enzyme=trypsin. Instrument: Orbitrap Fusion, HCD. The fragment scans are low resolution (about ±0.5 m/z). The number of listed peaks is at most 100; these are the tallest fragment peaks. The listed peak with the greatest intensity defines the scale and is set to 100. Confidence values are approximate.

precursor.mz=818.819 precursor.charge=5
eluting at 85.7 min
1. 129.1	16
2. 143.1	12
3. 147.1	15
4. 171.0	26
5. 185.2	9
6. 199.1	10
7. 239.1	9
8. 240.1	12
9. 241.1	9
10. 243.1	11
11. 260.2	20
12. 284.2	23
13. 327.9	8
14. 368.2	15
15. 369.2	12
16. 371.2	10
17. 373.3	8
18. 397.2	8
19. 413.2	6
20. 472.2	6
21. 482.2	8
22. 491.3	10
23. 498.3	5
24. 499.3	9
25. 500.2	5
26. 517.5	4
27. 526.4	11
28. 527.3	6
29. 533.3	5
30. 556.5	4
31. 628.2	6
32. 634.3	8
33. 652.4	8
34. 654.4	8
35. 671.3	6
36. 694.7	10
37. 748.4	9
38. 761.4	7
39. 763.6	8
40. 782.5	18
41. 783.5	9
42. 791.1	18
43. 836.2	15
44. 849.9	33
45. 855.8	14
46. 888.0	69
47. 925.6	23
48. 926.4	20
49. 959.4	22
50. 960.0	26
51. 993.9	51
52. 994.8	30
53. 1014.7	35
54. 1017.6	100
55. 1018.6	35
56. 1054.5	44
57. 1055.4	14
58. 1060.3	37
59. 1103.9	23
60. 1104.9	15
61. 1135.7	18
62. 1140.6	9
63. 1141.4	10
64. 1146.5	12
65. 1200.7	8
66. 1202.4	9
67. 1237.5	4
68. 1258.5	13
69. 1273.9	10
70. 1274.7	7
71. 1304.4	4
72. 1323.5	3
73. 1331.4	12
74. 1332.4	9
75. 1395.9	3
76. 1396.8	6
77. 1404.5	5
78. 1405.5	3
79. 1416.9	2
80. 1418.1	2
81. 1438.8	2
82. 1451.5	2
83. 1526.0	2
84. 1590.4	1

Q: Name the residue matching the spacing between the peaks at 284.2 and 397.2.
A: gap=113.0; residue=leucine or isoleucine (L/I); residue mass=113.1

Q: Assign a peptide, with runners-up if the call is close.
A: {"VALLEQQMQACTLDFENEKLDRQNMQHQLYVILK": 0.98}

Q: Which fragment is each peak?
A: 147.1 (y(1)); 260.2 (y(2)); 373.3 (y(3)); 472.2 (y(4)); 748.4 (y(6)); 836.2 (y(13)(2+)); 1135.7 (y(18)(2+)); 1273.9 (y(20)(2+)); 849.9 (y(20)(3+)); 1331.4 (y(21)(2+)); 888.0 (y(21)(3+)); 925.6 (y(22)(3+)); 993.9 (y(24)(3+)); 1017.6 (y(25)(3+)); 1060.3 (y(26)(3+)); 1103.9 (y(27)(3+)); 1146.5 (y(28)(3+)); 171.0 (b(2)); 284.2 (b(3)); 397.2 (b(4)); 199.1 (b(4)(2+)); 526.4 (b(5)); 654.4 (b(6)); 327.9 (b(6)(2+)); 782.5 (b(7)); 129.1 (y(1)-18); 243.1 (y(2)-17); 143.1 (a(2)); 498.3 (a(5)); 783.5 (b(7) M+1)

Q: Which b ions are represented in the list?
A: b2, b3, b4, b5, b6 and b7.

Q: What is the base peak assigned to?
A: The ion y(25)(3+) accounts for m/z 1017.6: the last 25 residues (ACTLDFENEKLDRQNMQHQLYVILK), charge 3+.